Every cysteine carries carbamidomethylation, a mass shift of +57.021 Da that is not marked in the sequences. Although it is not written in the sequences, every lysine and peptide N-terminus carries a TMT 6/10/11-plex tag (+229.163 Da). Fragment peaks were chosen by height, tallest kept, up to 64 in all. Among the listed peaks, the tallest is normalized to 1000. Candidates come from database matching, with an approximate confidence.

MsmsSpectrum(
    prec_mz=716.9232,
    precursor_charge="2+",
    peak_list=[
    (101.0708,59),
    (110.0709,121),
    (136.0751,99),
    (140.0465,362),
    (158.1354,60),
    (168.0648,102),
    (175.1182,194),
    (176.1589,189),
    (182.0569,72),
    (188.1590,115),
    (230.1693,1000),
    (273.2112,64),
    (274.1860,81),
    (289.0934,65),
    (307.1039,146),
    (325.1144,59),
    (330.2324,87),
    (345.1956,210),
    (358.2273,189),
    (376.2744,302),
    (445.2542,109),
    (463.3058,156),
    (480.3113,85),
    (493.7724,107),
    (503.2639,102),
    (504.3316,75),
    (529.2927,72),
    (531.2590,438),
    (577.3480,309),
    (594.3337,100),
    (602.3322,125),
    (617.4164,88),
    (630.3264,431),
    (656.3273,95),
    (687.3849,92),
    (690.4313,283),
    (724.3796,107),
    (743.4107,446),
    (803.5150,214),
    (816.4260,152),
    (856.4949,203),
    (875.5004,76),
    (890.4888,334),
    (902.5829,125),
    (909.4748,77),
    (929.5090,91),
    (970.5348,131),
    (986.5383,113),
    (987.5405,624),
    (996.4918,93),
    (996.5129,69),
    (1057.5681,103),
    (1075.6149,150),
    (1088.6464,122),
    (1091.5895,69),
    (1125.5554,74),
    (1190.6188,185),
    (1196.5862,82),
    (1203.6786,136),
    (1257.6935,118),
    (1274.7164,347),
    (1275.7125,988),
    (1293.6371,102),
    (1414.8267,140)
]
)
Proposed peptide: QSIEELQK
Probability correct: 0.90
PTMs: only the fixed ones
Molecular formula: C57[13C]8H111N13[15N]2O20
Calculated monoisotopic mass: 1431.8339 Da
Share of listed intensity explained: 22%
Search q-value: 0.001
Protein: IKK (E5G603)
Residues: 772-779
Precursor neutral mass: 1431.832 Da
Stretches of unproven order: none
Fragment annotation: y(1) 376.2744 | y(2) 504.3316 | y(3) 617.4164 | y(5) 875.5004 | y(7) 1075.6149 | b(1) 358.2273 | b(2) 445.2542 | b(4) 687.3849 | b(5) 816.4260 | b(6) 929.5090 | b(7) 1057.5681 | a(1) 330.2324 | imm. Q 101.0708 | cleaved tag 230.1693

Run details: Biological source: Nematostella vectensis. Recorded for this sample: material: decellularized mesoglea (extracellular matrix). Enzyme used for proteolysis: trypsin. Acquisition instrument: Q Exactive.